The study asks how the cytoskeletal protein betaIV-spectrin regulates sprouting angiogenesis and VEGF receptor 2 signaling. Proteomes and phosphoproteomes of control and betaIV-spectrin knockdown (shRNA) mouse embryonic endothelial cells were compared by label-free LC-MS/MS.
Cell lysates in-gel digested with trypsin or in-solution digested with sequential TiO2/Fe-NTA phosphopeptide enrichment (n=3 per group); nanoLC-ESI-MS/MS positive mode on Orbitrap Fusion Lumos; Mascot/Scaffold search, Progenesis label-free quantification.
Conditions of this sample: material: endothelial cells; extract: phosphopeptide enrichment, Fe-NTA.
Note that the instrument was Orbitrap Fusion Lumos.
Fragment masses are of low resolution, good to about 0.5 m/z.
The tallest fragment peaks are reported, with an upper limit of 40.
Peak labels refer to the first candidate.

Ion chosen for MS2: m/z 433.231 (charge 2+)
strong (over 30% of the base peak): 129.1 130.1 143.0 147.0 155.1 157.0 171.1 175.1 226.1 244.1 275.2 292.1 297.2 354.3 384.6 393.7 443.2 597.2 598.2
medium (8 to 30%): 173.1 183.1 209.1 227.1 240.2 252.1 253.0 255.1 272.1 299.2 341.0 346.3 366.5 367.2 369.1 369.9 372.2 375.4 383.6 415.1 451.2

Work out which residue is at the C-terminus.
It is lysine (K).

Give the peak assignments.
147.0 y1; 275.2 y2; 346.3 y3; 443.2 y4; 171.1 b2; 129.1 y1-H2O; 597.2 y6-H3PO4; 143.0 a2; 384.6 p-H3PO4(2+); 598.2 y6-H3PO4 iso1

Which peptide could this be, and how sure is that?
  AVAT(+79.97)PAKK	probable

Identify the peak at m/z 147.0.
At m/z 147.0 the ion is y1, which denotes the last residue (K), charge 1+.

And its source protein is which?
Nucleolin (Ncl, P09405), residues 89 to 96.